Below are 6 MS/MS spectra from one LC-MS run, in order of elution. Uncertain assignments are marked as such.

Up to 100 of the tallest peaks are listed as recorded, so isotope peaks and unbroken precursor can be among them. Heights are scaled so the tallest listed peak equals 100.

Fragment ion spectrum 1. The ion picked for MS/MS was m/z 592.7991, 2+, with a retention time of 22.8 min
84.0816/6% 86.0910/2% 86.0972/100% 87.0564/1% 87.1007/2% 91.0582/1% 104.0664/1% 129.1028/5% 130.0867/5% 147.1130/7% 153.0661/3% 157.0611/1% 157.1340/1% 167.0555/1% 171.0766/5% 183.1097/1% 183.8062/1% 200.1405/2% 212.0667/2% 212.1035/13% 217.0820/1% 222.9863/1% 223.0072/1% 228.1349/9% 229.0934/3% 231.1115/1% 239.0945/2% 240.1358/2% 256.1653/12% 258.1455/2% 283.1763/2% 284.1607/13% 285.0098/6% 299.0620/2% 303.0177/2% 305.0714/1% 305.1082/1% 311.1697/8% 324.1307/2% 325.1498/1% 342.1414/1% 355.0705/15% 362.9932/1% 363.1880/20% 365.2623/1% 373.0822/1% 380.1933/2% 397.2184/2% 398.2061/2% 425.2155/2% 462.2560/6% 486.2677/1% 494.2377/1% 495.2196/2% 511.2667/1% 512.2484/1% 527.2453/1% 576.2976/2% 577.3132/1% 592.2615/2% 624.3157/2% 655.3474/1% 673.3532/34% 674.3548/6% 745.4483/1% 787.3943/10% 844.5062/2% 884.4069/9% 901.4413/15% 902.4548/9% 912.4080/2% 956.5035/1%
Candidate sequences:
1) (fo)-AAINNPNVSEK	80%
2) another sequence or form	20%
Fragment assignments:
m/z 84.08: immonium K-17
m/z 86.10: immonium L/I
m/z 87.06: immonium N
m/z 87.10: immonium L/I iso1
m/z 129.10: y1-18
m/z 130.09: y1-17
m/z 147.11: y1
m/z 153.07: b2-18
m/z 171.08: b2
m/z 200.14: internal IN-28
m/z 212.10: internal NP
m/z 217.08: internal SE
m/z 228.13: internal IN
m/z 229.09: internal NN
m/z 256.17: a3
m/z 258.15: y2-18
m/z 284.16: b3
m/z 311.17: internal PNV
m/z 363.19: y3
m/z 380.19: b4-18
m/z 398.21: b4
m/z 425.22: internal NPNV
m/z 462.26: y4
m/z 494.24: b5-18
m/z 495.22: b5-17
m/z 512.25: b5
m/z 527.25: internal PNVSE
m/z 576.30: y5
m/z 655.35: y6-18
m/z 673.35: y6
m/z 674.35: y6 iso1
m/z 787.39: y7
m/z 884.41: y8-17
m/z 901.44: y8

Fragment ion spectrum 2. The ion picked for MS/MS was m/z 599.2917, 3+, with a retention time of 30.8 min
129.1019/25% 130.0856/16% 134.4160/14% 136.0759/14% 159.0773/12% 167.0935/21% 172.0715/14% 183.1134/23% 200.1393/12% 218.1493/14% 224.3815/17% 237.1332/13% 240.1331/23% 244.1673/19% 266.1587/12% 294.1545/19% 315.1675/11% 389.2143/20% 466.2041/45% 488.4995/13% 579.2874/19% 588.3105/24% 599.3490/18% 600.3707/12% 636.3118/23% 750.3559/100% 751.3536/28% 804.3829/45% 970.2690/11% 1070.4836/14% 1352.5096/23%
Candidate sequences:
1) HVGD(cam)LGNLETDAQGNAK	30%
2) H(cam)VGDLGNLETDAQGNAK	25%
3) (cam)-HVGDLGNLETDAQGNAK	20%
4) another sequence or form	25%
Positional isomers that this scan does not fully resolve.
Fragment assignments, taking the likeliest candidate:
m/z 129.10: y1-18
m/z 130.09: y1-17
m/z 172.07: internal GN
m/z 200.14: y2-18
m/z 218.15: y2
m/z 237.13: b2
m/z 266.16: a3
m/z 294.15: b3
m/z 315.17: y3-17
m/z 389.21: y4
m/z 466.20: b4
m/z 579.29: b5
m/z 588.31: y6
m/z 636.31: b6
m/z 750.36: b7
m/z 751.35: b7 iso1
m/z 804.38: y8

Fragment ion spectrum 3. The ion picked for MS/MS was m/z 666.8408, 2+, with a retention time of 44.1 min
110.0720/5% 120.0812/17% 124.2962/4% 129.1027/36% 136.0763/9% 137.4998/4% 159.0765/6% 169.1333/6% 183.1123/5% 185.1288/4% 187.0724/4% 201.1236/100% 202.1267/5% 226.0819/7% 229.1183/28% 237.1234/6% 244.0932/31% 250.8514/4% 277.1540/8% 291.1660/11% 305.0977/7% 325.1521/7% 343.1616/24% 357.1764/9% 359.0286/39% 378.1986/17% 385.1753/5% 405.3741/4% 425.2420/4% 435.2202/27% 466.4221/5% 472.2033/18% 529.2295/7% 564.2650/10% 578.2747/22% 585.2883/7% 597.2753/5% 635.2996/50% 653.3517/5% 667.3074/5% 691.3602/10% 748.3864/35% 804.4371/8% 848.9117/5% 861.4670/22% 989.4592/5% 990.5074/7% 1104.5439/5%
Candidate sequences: not identified

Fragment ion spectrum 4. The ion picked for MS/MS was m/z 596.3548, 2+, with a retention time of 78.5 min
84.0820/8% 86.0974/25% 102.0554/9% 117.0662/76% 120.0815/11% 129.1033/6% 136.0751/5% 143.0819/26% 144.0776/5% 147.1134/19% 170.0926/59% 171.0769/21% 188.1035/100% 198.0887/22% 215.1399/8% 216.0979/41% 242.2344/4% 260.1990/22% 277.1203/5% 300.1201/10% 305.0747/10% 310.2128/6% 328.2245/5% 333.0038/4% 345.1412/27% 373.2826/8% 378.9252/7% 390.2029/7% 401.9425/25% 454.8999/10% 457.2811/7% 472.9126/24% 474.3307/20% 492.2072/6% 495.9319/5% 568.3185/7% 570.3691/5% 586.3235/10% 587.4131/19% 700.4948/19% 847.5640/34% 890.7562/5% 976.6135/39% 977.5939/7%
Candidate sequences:
1) (cam)-SAEFLLTLLK	70%
2) another sequence or form	30%
Fragment assignments:
m/z 84.08: immonium K-17
m/z 86.10: immonium L/I
m/z 102.06: immonium E
m/z 117.07: a1
m/z 120.08: immonium F
m/z 129.10: y1-18
m/z 147.11: y1
m/z 188.10: a2
m/z 198.09: b2-18
m/z 215.14: internal LT
m/z 216.10: b2
m/z 260.20: y2
m/z 277.12: internal EF
m/z 310.21: internal LLT-18
m/z 328.22: internal LLT
m/z 345.14: b3
m/z 373.28: y3
m/z 390.20: internal EFL
m/z 474.33: y4
m/z 492.21: b4
m/z 587.41: y5
m/z 700.49: y6
m/z 847.56: y7
m/z 976.61: y8

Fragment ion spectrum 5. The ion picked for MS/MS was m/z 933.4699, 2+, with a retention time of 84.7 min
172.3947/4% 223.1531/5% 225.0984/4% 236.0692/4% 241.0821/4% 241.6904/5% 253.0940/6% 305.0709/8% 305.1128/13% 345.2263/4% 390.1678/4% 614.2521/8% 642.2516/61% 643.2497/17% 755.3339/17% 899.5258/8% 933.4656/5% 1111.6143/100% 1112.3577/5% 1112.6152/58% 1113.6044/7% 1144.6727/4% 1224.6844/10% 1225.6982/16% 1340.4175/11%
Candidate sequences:
1) (fo)-FDVDHLPDLAQELGIR	40%
2) another sequence or form	60%
Fragment assignments:
m/z 225.10: internal DH-28
m/z 253.09: internal DH
m/z 345.23: y3
m/z 390.17: b3
m/z 614.25: a5
m/z 642.25: b5
m/z 643.25: b5 iso1
m/z 755.33: b6
m/z 899.53: y8
m/z 1111.61: y10
m/z 1112.62: y10 iso1
m/z 1224.68: y11

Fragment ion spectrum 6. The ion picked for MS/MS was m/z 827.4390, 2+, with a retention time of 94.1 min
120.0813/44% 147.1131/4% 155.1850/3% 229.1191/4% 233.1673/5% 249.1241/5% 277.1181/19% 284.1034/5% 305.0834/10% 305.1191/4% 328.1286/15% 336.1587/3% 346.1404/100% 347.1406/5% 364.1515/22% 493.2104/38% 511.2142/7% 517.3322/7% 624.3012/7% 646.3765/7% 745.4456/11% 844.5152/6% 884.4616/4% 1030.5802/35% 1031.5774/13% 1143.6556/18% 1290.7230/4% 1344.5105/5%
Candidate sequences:
1) (fo)-TFSFIGEVVESAVIK	85%
2) another sequence or form	15%
Chemical formula: C77H120N16O24; Calculated monoisotopic mass: 1652.8661 Da
Fragment assignments:
m/z 120.08: immonium F
m/z 147.11: y1
m/z 229.12: internal EV
m/z 249.12: a2
m/z 277.12: b2
m/z 336.16: a3
m/z 346.14: b3-18
m/z 347.14: b3-18 iso1
m/z 364.15: b3
m/z 493.21: b4-18
m/z 511.21: b4
m/z 517.33: y5
m/z 624.30: b5
m/z 646.38: y6
m/z 745.45: y7
m/z 844.52: y8
m/z 1030.58: y10
m/z 1031.58: y10 iso1
m/z 1143.66: y11
m/z 1290.72: y12

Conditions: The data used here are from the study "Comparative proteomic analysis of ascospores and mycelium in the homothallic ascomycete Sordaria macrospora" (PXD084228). The analysed material came from Sordaria macrospora. The peptides come from proteins digested with trypsin. Spectra were acquired by HCD fragmentation; the instrument was Q Exactive HF.